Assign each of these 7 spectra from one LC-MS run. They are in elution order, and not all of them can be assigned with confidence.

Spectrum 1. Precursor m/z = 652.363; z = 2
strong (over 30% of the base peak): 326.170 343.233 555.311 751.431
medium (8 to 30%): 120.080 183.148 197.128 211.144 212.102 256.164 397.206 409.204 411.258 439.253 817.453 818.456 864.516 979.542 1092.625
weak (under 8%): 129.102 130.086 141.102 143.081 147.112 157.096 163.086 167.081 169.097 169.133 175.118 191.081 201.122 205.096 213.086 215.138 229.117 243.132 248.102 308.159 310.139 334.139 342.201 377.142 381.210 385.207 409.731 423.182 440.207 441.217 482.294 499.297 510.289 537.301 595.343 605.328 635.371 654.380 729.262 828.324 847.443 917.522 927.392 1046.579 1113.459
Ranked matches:
- [+43.0058]-APLDIPVPDPVK, probability 0.99
Mods: carbamylation on the N-terminus | Molecular formula: C60H98N14O18 | Share of listed intensity explained: 69% | Observed mass: 1302.711 Da
Annotation: y1-H2O = 129.102, y1-NH3 = 130.086, y1 = 147.112, internal PV-CO = 169.133, internal PL-CO = 183.148, internal PV = 197.128, internal LD-CO = 201.122, internal PL = 211.144, b2 = 212.102, internal PD = 213.086, internal LD = 229.117, internal PDP = 310.139, internal PLD = 326.170, internal LDI = 342.201, y3 = 343.233, internal PVPD = 409.204, internal PLDI = 439.253, y5-H2O = 537.301, y5 = 555.311, y11(2+) = 595.343, internal PVPDPV = 605.328, internal PLDIPV = 635.371, y6 = 654.380, y7 = 751.431, y8 = 864.516, y9 = 979.542, y10 = 1092.625

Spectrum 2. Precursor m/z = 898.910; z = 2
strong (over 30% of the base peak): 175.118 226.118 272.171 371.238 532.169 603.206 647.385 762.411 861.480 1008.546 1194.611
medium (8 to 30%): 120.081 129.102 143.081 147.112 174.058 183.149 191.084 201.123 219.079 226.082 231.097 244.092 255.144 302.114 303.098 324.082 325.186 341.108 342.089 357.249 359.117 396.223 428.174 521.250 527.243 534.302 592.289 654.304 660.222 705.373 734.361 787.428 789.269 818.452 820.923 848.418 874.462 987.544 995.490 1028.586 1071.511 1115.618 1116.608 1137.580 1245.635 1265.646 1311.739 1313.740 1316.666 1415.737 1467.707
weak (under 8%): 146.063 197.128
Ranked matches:
- [+43.0058]-MQNDAGEFVDLYVPR, probability 0.99
Mods: carbamylation on the N-terminus | Molecular formula: C78H117N21O26S | Share of listed intensity explained: 43% | Observed mass: 1795.805 Da
Annotation: immonium F = 120.081, y1 = 175.118, internal VP = 197.128, internal DAG = 244.092, y2-NH3 = 255.144, y2 = 272.171, y3 = 371.238, y4 = 534.302, y5 = 647.385, y6 = 762.411, y7 = 861.480, y8 = 1008.546, y9 = 1137.580, y10 = 1194.611, y11 = 1265.646

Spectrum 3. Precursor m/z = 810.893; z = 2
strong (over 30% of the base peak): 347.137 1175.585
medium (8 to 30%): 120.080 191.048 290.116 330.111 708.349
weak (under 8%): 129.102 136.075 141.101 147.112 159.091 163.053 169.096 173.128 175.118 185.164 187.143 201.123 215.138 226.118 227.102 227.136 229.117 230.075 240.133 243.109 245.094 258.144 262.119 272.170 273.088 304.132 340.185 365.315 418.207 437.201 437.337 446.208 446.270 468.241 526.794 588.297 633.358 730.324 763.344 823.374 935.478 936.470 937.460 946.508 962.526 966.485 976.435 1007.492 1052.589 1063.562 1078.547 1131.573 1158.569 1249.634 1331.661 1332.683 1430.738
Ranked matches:
- [+43.0058]-M[+15.9949]VGVPAALDMMLTGR, probability 0.99
Mods: carbamylation on the N-terminus and oxidation on M1 | Molecular formula: C67H117N19O21S3 | Share of listed intensity explained: 74% | Observed mass: 1619.771 Da
Annotation: internal PA-CO = 141.101, a1 = 163.053, internal PA = 169.096, y1 = 175.118, internal LT-CO = 187.143, b1 = 191.048, internal LD-CO = 201.123, internal LT = 215.138, b2-CH4SO = 226.118, internal LD = 229.117, internal PAA = 240.133, a2 = 262.119, b2 = 290.116, b3 = 347.137, a4 = 418.207, b4 = 446.208, y4 = 446.270, internal PAALD = 468.241, y11(2+) = 588.297, y6 = 708.349, y7 = 823.374, y8 = 936.470, y9 = 1007.492, y11-NH3 = 1158.569, y11 = 1175.585, y13 = 1331.661, y14 = 1430.738

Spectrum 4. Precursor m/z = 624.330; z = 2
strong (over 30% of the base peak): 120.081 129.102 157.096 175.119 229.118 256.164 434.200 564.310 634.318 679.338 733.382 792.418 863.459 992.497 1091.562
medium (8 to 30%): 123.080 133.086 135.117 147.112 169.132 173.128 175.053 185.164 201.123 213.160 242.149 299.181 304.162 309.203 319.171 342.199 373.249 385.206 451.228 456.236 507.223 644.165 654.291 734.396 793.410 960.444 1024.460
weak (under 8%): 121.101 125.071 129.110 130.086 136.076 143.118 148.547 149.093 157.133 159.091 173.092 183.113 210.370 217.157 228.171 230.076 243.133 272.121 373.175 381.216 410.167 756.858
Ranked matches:
- [+43.0058]-LVEALDLFER, probability 0.99
Mods: carbamylation on the N-terminus | Molecular formula: C56H90N14O18 | Share of listed intensity explained: 62% | Observed mass: 1246.645 Da
Annotation: immonium F = 120.081, a1 = 129.102, b1 = 157.096, y1 = 175.119, internal VE-CO = 201.123, a2 = 228.171, internal VE = 229.118, b2 = 256.164, y2 = 304.162, internal LDL = 342.199, b3 = 385.206, y3-NH3 = 434.200, y3 = 451.228, y4 = 564.310, y5 = 679.338, y6 = 792.418, y7 = 863.459, y8 = 992.497, y9 = 1091.562

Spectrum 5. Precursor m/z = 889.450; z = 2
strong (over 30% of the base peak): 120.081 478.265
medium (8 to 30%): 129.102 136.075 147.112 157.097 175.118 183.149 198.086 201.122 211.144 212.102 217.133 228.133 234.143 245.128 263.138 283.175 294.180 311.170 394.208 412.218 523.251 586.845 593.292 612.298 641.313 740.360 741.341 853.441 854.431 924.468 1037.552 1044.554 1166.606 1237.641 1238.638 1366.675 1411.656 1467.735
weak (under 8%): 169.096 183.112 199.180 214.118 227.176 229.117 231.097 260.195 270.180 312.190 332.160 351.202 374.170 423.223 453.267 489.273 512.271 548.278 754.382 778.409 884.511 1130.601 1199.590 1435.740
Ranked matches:
- [+43.0058]-GPLTEAELALFDPFSK, probability 0.99
Mods: carbamylation on the N-terminus | Molecular formula: C82H124N18O26 | Share of listed intensity explained: 69% | Observed mass: 1776.885 Da
Annotation: immonium F = 120.081, y1-H2O = 129.102, y1 = 147.112, internal PL-CO = 183.149, b2 = 198.086, internal PL = 211.144, internal PF-CO = 217.133, internal TE = 231.097, y2 = 234.143, internal PF = 245.128, a3 = 283.175, internal PLT-H2O = 294.180, b3 = 311.170, internal PLT = 312.190, internal PFS = 332.160, b4-H2O = 394.208, b4 = 412.218, y4 = 478.265, internal PLTEA = 512.271, b5-H2O = 523.251, y5 = 593.292, b6 = 612.298, internal PLTEAE = 641.313, y6 = 740.360, b7 = 741.341, y7 = 853.441, b8 = 854.431, y8 = 924.468, y9 = 1037.552, y10 = 1166.606, y11 = 1237.641, y11 isotope = 1238.638, y12 = 1366.675, y13 = 1467.735

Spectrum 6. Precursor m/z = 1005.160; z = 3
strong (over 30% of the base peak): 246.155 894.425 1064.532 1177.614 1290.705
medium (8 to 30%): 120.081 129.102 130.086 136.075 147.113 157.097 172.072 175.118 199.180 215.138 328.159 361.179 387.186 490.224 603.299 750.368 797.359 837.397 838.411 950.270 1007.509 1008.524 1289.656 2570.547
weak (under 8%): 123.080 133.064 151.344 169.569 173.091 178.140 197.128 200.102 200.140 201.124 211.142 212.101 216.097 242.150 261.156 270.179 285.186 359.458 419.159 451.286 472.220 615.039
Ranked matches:
- SAIDYSDSAMLQ[+0.9840]AQQLLLGLGSFLEDAR, probability 0.30
- SAIDYSDSAMLQAQ[+0.9840]QLLLGLGSFLEDAR, probability 0.30
- SAIDYSDSAMLQAQQ[+0.9840]LLLGLGSFLEDAR, probability 0.25
Observed mass: 3012.458 Da
Annotation for the first candidate: immonium F = 120.081, immonium Y = 136.075, y1 = 175.118, internal AQ = 200.102, internal QL = 242.150, y2 = 246.155, internal FL = 261.156, internal AQQ = 328.159, y3 = 361.179, b4 = 387.186, y4-H2O = 472.220, y4 = 490.224, y5 = 603.299, y6 = 750.368, y7 = 837.397, y8 = 894.425, y9 = 1007.509, y10 = 1064.532, y11 = 1177.614, y12 = 1290.705

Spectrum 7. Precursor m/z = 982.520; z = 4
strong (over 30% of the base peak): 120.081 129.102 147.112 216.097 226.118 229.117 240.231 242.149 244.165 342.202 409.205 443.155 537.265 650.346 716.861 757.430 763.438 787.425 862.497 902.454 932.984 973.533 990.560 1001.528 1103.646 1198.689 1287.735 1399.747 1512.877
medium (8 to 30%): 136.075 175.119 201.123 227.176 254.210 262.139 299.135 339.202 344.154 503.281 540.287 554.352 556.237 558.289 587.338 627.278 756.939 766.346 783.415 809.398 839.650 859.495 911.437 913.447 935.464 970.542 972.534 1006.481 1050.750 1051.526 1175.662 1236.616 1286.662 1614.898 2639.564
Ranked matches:
- NTTLGNSLQESLDELIQSQQITPQLALQVLLQFDK with an M+1 precursor, probability 0.80
Observed mass: 3926.051 Da (M+1 peak)
Annotation: immonium F = 120.081, y1-H2O = 129.102, y1 = 147.112, b2 = 216.097, y2 = 262.139, b3-H2O = 299.135, internal PQL = 339.202, internal QSQ = 344.154, y3 = 409.205, y4 = 537.265, y5 = 650.346, y13(2+) = 756.939, y6 = 763.438, y7 = 862.497, y8-H2O = 972.534, y8-NH3 = 973.533, y8 = 990.560, y9 = 1103.646, y13 = 1512.877

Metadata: Taxonomy: Homo sapiens. Enzymatic digestion was performed using trypsin. Ion dissociation was performed by HCD.